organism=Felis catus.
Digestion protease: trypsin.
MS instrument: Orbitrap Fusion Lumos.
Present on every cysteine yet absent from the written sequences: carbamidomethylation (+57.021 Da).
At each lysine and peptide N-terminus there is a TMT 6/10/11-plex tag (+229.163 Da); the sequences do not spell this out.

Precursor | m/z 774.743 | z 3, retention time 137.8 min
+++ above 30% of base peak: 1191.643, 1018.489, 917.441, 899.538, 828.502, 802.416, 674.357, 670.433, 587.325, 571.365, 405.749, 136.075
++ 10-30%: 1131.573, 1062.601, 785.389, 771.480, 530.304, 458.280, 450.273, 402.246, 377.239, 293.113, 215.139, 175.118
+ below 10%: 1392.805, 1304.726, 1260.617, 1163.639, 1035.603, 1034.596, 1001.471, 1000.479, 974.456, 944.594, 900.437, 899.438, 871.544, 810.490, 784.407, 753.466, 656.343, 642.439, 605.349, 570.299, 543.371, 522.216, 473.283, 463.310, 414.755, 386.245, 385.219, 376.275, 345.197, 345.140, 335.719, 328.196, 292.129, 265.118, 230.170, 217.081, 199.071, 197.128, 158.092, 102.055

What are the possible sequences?
#1 DLLVTGAYEITDQSGGAGGLR (very high, 99%)

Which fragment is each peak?
| m/z | ion |
|---|---|
| 102.055 | imm(E) |
| 136.075 | imm(Y) |
| 158.092 | y1-NH3 |
| 175.118 | y1 |
| 197.128 | int. IT-H2O |
| 199.071 | int. TD-H2O |
| 215.139 | int. IT |
| 217.081 | int. TD |
| 230.170 | tag ion |
| 265.118 | int. YE-CO |
| 292.129 | int. GAY |
| 293.113 | int. YE |
| 328.196 | y3-NH3 |
| 345.140 | int. TDQ |
| 345.197 | b1 |
| 385.219 | y4-NH3 |
| 402.246 | y4 |
| 458.280 | b2 |
| 473.283 | y5 |
| 530.304 | y6 |
| 543.371 | a3 |
| 570.299 | y7-NH3 |
| 571.365 | b3 |
| 587.325 | y7 |
| 642.439 | a4 |
| 656.343 | y8-H2O |
| 670.433 | b4 |
| 674.357 | y8 |
| 753.466 | b5-H2O |
| 771.480 | b5 |
| 784.407 | y9-H2O |
| 785.389 | y9-NH3 |
| 802.416 | y9 |
| 810.490 | b6-H2O |
| 828.502 | b6 |
| 871.544 | a7 |
| 899.438 | y10-H2O |
| 899.538 | b7 |
| 900.437 | y10-H2O 13C |
| 917.441 | y10 |
| 1000.479 | y11-H2O |
| 1001.471 | y11-NH3 |
| 1018.489 | y11 |
| 1062.601 | b8 |
| 1131.573 | y12 |
| 1191.643 | b9 |
| 1260.617 | y13 |
| 1304.726 | b10 |

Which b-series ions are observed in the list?
b1, b2, b3, b4, b5, b6, b7, b8, b9 and b10.

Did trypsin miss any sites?
The peptide contains none.

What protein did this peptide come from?
GOLD domain-containing protein (TMED10, A0ABI7YFN7), residues 51 to 71.